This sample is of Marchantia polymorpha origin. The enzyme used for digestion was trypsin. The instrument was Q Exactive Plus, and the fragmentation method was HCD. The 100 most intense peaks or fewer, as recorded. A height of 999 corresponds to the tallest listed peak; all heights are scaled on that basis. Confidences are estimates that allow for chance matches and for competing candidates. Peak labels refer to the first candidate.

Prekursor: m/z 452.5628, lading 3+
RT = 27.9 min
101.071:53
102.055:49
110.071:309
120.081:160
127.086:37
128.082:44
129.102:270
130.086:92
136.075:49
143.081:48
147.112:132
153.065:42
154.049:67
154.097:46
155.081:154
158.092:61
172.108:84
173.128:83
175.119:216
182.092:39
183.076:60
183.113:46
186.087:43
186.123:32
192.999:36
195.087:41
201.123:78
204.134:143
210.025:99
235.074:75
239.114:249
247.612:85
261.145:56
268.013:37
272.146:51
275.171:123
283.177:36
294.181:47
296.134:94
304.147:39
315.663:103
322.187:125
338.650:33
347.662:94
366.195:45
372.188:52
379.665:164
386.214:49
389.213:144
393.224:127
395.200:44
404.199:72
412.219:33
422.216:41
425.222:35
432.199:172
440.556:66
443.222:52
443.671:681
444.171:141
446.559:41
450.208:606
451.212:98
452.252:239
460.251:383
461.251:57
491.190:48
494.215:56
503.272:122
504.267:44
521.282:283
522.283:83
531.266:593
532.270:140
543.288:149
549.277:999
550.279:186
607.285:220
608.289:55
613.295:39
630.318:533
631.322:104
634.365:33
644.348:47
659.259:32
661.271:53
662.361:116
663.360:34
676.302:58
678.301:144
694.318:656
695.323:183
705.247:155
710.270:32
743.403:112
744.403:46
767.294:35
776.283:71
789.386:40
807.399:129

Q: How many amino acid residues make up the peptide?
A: Number of residues: 14.

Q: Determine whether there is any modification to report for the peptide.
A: Yes, the peptide has oxidation on M9.

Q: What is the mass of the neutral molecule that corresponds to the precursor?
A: A neutral mass of 1354.667 Da follows from (m/z − 1.00728) × 3.

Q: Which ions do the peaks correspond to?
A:
549.277,b6
694.318,y7
450.208,b5
531.266,b6-H2O
630.318,y7-CH4SO
460.251,y5
110.071,imm H
521.282,a6
129.102,y1-H2O
239.114,b2
607.285,y6
550.279,b6 M+1
695.323,y7 M+1
432.199,b5-H2O
155.081,int(GP)
543.288,y6-CH4SO
389.213,y4
204.134,y2
532.270,b6-H2O M+1
147.112,y1
807.399,y8
275.171,y3
662.361,b7
743.403,y8-CH4SO
631.322,y7-CH4SO M+1
315.663,y7-CH4SO++
451.212,b5 M+1
347.662,y7++
296.134,b3
130.086,y1-NH3
173.128,int(LS-CO)
522.283,a6 M+1
201.123,int(LS)
235.074,int(SM(+15.99))
158.092,int(AN-CO)
676.302,y7-H2O
461.251,y5 M+1
608.289,y6 M+1
372.188,y4-NH3
443.222,y5-NH3
272.146,y6-CH4SO++
644.348,b7-H2O
183.113,int(LS-H2O)
744.403,y8-CH4SO M+1
366.195,b8-H2O++
395.200,y8-H2O++
186.087,int(AN)
446.559,precursor-H2O+++
422.216,a5
789.386,y8-H2O
304.147,y6++
127.086,int(GP-CO)
663.360,b7 M+1
634.365,a7
186.123,y2-H2O

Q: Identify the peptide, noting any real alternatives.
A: HTGPGVLSM(+15.99)ANAGK (near certain, 99%)

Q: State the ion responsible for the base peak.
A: That's b6 at m/z 549.277, in other words the first 6 residues (HTGPGV), charge 1+.

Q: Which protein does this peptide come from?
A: Peptidyl-prolyl cis-trans isomerase (AXG93_3932s1030, A0A176VHH1), residues 102 to 115.

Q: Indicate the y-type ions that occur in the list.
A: y1, y2, y3, y4, y5, y6, y7 and y8.